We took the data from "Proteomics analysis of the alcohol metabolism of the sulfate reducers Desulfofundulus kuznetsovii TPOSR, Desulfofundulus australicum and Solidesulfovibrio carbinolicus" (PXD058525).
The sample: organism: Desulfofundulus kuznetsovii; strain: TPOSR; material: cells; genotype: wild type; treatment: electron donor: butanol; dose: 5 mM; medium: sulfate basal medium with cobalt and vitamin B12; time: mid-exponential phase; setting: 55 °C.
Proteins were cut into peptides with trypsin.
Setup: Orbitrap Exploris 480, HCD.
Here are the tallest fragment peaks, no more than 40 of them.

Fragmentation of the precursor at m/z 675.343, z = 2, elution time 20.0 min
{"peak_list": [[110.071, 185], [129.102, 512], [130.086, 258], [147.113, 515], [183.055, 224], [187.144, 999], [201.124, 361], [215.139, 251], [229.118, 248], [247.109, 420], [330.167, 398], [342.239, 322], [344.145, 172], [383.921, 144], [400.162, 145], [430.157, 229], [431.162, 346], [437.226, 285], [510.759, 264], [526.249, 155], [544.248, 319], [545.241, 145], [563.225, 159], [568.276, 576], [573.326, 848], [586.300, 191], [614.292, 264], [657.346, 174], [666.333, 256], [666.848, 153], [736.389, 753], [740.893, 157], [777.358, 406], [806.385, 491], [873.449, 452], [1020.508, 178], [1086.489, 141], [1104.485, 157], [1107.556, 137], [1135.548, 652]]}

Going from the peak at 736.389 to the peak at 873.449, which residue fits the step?
Spacing 137.060 -> histidine (H), residue mass 137.059.

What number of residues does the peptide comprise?
It has 11 residues.

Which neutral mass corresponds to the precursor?
The value is 1348.671 Da, the product of (m/z − 1.00728) and 2.

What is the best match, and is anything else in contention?
TIDFHYPETVK, 99%

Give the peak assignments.
y1+ at 147.113 | y5+ at 573.326 | y6+ at 736.389 | y7+ at 873.449 | y7++ at 437.226 | y8+ at 1020.508 | y8++ at 510.759 | y9+ at 1135.548 | y9++ at 568.276 | b2+ at 215.139 | b3+ at 330.167 | b5+ at 614.292 | b6+ at 777.358 | y1-H2O+ at 129.102 | y1-NH3+ at 130.086 | b9-H2O+ at 1086.489 | a2+ at 187.144 | a5+ at 586.300 | precursor-H2O++ at 666.333 | int. TV at 201.124 | int. ID at 229.118 | int. DFH at 400.162 | int. DFHY at 563.225 | imm H at 110.071

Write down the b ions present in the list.
b2, b3, b5 and b6.